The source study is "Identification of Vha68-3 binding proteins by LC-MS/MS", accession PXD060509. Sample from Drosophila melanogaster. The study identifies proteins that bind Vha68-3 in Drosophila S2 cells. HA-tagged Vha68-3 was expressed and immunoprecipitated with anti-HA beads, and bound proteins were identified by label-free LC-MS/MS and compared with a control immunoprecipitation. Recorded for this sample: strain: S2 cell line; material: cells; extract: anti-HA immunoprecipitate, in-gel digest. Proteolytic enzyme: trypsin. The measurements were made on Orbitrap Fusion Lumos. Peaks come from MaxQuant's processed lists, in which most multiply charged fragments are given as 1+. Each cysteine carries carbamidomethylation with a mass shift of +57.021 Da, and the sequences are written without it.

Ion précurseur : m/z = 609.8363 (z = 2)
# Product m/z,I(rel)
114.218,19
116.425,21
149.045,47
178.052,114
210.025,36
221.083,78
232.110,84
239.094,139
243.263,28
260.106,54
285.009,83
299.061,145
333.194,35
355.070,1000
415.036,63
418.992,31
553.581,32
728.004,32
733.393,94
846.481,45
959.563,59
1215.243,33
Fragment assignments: 232.110 = a2, 260.106 = b2, 733.393 = y7, 846.481 = y8, 959.563 = y9
Leading candidate: CVLIASPGFVR (0.90)
Calculated monoisotopic mass: 1217.6591 Da; Matched intensity: 15%; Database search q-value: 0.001; From protein: Protein pelota (pelo, P48612); Protein positions: 204-214; Species: Drosophila melanogaster